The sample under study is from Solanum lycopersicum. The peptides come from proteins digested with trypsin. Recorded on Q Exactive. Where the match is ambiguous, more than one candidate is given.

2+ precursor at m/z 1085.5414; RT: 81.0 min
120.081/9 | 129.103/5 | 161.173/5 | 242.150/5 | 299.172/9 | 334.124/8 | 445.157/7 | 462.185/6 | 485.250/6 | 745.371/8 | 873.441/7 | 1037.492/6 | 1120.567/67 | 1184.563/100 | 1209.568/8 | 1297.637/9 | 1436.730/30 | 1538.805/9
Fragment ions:
| m/z | ion |
|---|---|
| 1184.563 | y12 |
| 1120.567 | y12-CH4SO |
| 1297.637 | y13 |
| 299.172 | b3 |
| 745.371 | b6 |
| 334.124 | internal WM(+15.99) |
| 485.250 | b4 |
| 129.103 | y1-H2O |
| 242.150 | internal LQ |
Suggested sequence: VAQWM(+15.99)LQIPGATSYM(+15.99)GSIGK
ID confidence: 0.90
Matched intensity: 72%
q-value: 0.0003
Protein match: Adenosine kinase (A0A3Q7IN91)
Organism: Solanum lycopersicum
Precursor neutral mass: 2169.068 Da
Residues whose order the peaks leave open: V1-Q3, M5-L6, P9-K20